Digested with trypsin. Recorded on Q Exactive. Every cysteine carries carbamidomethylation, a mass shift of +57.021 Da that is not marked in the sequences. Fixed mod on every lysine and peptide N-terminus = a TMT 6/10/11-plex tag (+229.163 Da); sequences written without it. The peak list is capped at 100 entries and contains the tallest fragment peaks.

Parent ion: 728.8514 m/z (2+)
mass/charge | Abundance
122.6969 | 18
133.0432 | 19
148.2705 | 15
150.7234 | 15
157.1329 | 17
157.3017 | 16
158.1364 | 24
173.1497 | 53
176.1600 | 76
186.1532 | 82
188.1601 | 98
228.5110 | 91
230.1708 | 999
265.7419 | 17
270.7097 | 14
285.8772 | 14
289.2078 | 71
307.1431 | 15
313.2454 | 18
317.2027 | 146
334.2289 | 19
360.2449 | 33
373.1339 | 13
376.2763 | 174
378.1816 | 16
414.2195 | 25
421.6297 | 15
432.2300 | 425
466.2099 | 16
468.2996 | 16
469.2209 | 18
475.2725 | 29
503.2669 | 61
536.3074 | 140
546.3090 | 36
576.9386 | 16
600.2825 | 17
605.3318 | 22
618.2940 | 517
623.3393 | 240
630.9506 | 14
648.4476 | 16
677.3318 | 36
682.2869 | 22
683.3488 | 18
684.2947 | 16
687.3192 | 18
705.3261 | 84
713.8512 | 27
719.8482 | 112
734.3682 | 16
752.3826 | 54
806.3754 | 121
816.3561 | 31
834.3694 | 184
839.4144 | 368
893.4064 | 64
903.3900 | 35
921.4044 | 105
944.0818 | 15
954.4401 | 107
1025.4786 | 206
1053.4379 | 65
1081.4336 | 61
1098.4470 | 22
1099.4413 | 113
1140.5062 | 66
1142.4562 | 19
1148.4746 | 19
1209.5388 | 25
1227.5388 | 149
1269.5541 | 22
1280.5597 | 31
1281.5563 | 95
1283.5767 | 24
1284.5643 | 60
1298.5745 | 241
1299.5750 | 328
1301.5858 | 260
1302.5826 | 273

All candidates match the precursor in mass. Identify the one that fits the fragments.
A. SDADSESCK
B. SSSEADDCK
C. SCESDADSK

A fits best.

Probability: 0.99
Marked peaks: whole tag 230.17; b4 618.29; b2 432.23; y5 839.41; y3 623.34; y7 1025.48; b6 834.37; y1 376.28; b1 317.20; y2 536.31; a6 806.38; precursor-H2O++ 719.85; y6 954.44; b7 921.40; b5 705.33; a1 289.21; y8 1140.51; a8 1053.44; a7 893.41; b3 503.27; b8 1081.43; y4 752.38; a5 677.33; b7-H2O 903.39; b6-H2O 816.36; a3 475.27; b2-H2O 414.22; y3-H2O 605.33; imm C(cam) 133.04; b5-H2O 687.32; b4-H2O 600.28; y4-H2O 734.37